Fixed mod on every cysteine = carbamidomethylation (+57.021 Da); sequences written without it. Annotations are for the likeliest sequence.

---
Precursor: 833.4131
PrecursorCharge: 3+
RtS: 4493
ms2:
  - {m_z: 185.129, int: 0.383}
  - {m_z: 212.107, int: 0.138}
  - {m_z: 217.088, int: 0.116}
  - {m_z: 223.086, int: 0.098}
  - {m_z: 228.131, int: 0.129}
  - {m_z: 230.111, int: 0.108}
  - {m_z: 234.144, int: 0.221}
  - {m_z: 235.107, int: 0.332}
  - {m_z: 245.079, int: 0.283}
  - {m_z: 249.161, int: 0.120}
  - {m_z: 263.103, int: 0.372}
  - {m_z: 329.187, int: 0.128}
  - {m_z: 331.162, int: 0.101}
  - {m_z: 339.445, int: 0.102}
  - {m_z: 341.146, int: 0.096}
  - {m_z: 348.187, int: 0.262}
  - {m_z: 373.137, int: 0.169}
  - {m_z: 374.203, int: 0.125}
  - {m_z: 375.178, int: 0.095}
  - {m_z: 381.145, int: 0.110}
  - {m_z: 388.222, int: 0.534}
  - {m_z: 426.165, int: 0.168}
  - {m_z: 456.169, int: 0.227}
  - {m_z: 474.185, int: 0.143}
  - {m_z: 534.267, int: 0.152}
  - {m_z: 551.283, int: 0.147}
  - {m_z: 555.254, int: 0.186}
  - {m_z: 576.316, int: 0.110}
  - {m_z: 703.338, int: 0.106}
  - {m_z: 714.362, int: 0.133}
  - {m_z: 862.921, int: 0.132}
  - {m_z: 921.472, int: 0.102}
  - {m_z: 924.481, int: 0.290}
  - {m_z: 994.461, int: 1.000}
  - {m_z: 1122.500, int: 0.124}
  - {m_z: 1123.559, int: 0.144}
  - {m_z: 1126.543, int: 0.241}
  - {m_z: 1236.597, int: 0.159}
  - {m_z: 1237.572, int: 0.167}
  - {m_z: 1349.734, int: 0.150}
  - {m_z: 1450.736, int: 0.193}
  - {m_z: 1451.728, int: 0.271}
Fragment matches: 234.144 [y2]; 348.187 [y3]; 534.267 [y4]; 994.461 [y8]; 1236.597 [y10]; 1450.736 [y12]; 185.129 [b2]; 331.162 [y3-17]; 862.921 [y14-17^2]; 373.137 [int(DEQ)]; 474.185 [int(DEQT)]; 1451.728 [y12+i]
Candidate: ALDEQTVQYTLNKPESFWNSK
Assignment confidence: high
Other candidates: none
Precursor mass error: +2.0 ppm
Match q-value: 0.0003
Organism: Streptococcus pneumoniae

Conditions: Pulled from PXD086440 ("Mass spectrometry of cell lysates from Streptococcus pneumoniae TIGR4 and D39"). The study covers Streptococcus pneumoniae TIGR4 and Streptococcus pneumoniae D39. Digested with trypsin. Instrument | Q Exactive HF.